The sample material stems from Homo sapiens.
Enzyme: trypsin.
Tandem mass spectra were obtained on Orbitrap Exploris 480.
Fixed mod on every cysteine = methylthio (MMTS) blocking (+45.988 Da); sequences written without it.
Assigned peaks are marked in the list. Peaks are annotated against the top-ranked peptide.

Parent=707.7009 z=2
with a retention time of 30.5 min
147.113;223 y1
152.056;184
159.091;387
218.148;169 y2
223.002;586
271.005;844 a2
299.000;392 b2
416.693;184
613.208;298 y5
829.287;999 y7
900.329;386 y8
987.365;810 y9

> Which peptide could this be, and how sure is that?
{"CCESASEDCMAK": "99%"}

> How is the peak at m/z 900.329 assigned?
Ion: y8. m/z: 900.329. Corresponds to the last 8 residues (ASEDCMAK), charge 1+.